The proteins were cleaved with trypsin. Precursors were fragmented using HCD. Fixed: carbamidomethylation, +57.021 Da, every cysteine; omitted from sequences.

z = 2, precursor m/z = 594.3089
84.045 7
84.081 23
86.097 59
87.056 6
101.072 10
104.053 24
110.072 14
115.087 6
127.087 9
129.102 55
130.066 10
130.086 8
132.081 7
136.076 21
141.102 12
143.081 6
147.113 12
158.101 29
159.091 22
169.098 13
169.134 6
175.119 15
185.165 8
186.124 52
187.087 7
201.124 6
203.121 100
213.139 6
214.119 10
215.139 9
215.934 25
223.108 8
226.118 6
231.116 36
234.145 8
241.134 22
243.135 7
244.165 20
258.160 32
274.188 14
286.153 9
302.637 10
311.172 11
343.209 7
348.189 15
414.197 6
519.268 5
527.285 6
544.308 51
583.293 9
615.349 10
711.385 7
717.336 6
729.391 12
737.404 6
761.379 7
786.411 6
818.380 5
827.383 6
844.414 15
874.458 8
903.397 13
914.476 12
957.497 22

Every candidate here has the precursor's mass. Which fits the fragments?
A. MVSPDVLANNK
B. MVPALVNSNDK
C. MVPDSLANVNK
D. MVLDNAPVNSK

Chosen: D (MVLDNAPVNSK). Count the b and y ions that match: 3 for A, 3 for B, 3 for C and 9 for D.

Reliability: 0.99
Annotation: 84.08: imm. K-17, 86.10: imm. L/I, 87.06: imm. N, 104.05: imm. M, 129.10: y1-18, 130.09: y1-17, 147.11: y1, 203.12: a2, 231.12: b2, 234.15: y2, 311.17: PVN internal, 348.19: y3, 414.20: y8-17^2, 527.29: y5-17, 544.31: y5, 615.35: y6, 711.39: y7-18, 729.39: y7, 827.38: y8-17, 844.41: y8, 957.50: y9